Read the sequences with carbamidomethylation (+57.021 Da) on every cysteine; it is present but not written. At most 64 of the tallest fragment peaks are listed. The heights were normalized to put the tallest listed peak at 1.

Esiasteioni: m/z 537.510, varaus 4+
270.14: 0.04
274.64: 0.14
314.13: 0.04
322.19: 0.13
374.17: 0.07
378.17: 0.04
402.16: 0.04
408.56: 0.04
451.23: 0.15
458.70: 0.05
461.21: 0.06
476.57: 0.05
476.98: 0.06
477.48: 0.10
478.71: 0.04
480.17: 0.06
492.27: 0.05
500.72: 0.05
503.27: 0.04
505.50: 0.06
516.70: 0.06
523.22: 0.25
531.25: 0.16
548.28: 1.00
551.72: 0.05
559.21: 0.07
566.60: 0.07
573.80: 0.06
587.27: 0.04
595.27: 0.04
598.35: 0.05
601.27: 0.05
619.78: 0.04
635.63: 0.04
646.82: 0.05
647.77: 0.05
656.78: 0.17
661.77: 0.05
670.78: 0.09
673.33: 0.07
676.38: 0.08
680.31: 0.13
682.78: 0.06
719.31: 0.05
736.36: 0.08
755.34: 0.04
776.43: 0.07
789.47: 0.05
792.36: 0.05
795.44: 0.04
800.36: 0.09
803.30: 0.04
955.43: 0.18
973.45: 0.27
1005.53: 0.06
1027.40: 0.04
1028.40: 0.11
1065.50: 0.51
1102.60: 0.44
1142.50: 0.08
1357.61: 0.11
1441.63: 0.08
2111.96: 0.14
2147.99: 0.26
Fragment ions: nothing assigned
Possible peptides: unidentified
Observed mass: 2146.011 Da

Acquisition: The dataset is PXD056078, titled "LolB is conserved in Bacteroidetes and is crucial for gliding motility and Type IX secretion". Sample from Flavobacterium johnsoniae. Proteins were cut into peptides with trypsin. Tandem mass spectra were obtained on timsTOF Pro.